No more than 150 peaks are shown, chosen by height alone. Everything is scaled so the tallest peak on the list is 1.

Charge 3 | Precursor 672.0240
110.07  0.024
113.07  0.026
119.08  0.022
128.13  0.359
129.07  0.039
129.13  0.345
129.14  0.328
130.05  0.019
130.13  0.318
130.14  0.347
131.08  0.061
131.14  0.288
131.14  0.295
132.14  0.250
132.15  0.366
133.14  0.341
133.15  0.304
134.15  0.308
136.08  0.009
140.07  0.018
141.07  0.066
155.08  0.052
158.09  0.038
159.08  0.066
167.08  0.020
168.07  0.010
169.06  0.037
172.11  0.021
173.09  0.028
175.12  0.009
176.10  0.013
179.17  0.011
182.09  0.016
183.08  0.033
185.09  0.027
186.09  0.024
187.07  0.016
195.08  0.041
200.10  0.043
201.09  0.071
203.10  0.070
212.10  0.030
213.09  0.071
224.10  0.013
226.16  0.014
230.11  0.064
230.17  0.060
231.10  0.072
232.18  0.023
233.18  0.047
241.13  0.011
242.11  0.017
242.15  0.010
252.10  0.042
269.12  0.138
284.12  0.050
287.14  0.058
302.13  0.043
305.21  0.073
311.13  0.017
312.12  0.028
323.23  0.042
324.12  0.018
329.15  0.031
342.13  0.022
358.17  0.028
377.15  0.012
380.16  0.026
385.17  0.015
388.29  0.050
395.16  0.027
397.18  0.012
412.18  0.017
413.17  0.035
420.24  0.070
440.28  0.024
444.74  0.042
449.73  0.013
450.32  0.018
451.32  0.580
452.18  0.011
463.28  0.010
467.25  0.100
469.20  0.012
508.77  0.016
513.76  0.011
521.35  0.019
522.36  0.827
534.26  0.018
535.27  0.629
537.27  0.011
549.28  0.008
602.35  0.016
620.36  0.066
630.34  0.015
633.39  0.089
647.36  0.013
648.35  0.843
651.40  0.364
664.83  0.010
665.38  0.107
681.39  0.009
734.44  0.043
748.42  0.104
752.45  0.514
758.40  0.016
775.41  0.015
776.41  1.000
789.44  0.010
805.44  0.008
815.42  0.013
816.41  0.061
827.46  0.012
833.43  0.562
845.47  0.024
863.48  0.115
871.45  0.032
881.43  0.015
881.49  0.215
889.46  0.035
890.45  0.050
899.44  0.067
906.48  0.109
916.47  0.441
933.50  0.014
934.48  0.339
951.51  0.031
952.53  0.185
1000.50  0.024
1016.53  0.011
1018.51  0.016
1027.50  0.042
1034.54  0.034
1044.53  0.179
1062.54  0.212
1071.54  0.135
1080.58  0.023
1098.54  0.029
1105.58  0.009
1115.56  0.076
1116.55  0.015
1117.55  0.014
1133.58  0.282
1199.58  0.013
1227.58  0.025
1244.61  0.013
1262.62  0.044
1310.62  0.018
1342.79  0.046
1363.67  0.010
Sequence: [TMTpro]-DDLQGTQAETEAK[TMTpro]
Reliability: 99%
Modifications: a TMTpro tag on the N-terminus and a TMTpro tag on K13 | Chemical formula: C72[13C]14H142N18[15N]4O32 | Precursor mass error: -0.5 ppm | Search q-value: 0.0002 | Observed mass: 2013.050 Da
Fragment annotation: 451.32 is y1 | 226.16 is y1²⁺ | 522.36 is y2 | 651.40 is y3 | 752.45 is y4 | 881.49 is y5 | 952.53 is y6 | 1080.58 is y7 | 420.24 is b1 | 535.27 is b2 | 648.35 is b3 | 776.41 is b4 | 833.43 is b5 | 934.48 is b6 | 1062.54 is b7 | 1133.58 is b8 | 1262.62 is b9 | 1363.67 is b10 | 633.39 is y3-H2O | 734.44 is y4-H2O | 863.48 is y5-H2O | 630.34 is b3-H2O | 758.40 is b4-H2O | 815.42 is b5-H2O | 816.41 is b5-NH3 | 916.47 is b6-H2O | 1044.53 is b7-H2O | 1115.56 is b8-H2O | 1116.55 is b8-NH3 | 1244.61 is b9-H2O | 620.36 is a3 | 748.42 is a4 | 805.44 is a5 | 906.48 is a6 | 1034.54 is a7 | 1105.58 is a8 | 131.08 is internal-GT-CO | 141.07 is internal-GT-H2O | 158.09 is internal-QG-CO | 159.08 is internal-GT | 172.11 is internal-QA-CO | 173.09 is internal-AE-CO | 183.08 is internal-AE-H2O | 186.09 is internal-QG | 200.10 is internal-QA | 201.09 is internal-AE | 203.10 is internal-ET-CO | 212.10 is internal-TQ-H2O | 213.09 is internal-ET-H2O | 230.11 is internal-TQ | 231.10 is internal-ET | 242.15 is internal-LQ | 269.12 is internal-QGT-H2O | 284.12 is internal-AET-H2O | 287.14 is internal-QGT | 302.13 is internal-AET | 311.13 is internal-QAE-H2O | 329.15 is internal-QAE | 358.17 is internal-GTQA | 305.21 is tag ion | 128.13 is reporter ion | 129.13 is reporter ion | 129.14 is reporter ion | 130.13 is reporter ion | 130.14 is reporter ion | 131.14 is reporter ion | 131.14 is reporter ion | 132.14 is reporter ion | 132.15 is reporter ion | 133.14 is reporter ion | 133.15 is reporter ion | 134.15 is reporter ion | 1117.55 is b8-NH3 isotope

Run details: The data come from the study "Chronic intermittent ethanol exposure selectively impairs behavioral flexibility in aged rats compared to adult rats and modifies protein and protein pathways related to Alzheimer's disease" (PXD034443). The sample was taken from Rattus norvegicus. Sample conditions: material: hippocampus; time: aged (70 weeks old at start); tmt mix: ethanol gavage and water gavage rats; fraction: 9. Proteins were cut into peptides with trypsin. Tandem mass spectra were obtained on Q Exactive HF.